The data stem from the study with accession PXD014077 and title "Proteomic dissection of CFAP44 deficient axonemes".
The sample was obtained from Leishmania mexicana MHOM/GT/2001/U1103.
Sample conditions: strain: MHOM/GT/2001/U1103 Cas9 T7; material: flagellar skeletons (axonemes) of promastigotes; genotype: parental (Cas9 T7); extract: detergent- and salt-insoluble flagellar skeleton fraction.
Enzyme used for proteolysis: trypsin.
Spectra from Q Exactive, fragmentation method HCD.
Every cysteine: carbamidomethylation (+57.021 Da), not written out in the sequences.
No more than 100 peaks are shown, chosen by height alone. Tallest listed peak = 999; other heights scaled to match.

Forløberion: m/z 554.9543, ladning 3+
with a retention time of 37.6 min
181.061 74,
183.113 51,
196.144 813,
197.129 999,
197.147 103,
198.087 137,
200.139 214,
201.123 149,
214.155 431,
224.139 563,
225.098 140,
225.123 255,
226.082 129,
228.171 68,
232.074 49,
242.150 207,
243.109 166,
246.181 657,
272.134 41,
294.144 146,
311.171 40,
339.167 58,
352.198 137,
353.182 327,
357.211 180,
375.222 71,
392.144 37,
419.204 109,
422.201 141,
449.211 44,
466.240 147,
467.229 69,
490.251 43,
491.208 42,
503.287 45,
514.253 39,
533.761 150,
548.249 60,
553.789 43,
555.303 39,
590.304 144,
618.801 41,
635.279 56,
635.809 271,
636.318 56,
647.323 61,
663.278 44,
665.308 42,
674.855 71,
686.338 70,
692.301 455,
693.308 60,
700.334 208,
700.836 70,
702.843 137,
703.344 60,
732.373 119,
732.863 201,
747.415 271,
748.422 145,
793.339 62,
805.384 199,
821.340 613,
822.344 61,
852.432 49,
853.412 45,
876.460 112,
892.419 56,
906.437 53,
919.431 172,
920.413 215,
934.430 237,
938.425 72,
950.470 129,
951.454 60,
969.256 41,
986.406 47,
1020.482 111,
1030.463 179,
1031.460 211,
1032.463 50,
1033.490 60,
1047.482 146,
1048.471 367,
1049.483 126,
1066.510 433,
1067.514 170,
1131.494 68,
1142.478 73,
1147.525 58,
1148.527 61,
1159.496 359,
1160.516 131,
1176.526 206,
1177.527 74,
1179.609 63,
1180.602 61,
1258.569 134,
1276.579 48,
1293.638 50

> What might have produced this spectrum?
QLQNLGTDRFDEVK
Confidence: high

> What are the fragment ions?
246.181	y2
224.139	b2-H2O
1066.510	y9
214.155	a2
353.182	b3-NH3
635.809	b11-H2O++
225.123	b2-NH3
700.334	b12-H2O++
242.150	b2
357.211	y3-H2O
1067.514	y9 isotope
533.761	y9++
466.240	b4-H2O
590.304	y10++
352.198	b3-H2O
702.843	y12-NH3++
419.204	DRF internal
375.222	y3
700.836	b12-H2O++ isotope
467.229	b4-NH3
228.171	y2-H2O
1179.609	y10
647.323	y11++
548.249	RFDE internal
703.344	y12-NH3++ isotope
1293.638	y11
852.432	b8-H2O
853.412	b8-NH3
490.251	y4
392.144	FDE internal

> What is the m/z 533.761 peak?
m/z 533.761 = y9++; the last 9 residues (GTDRFDEVK), charge 2+.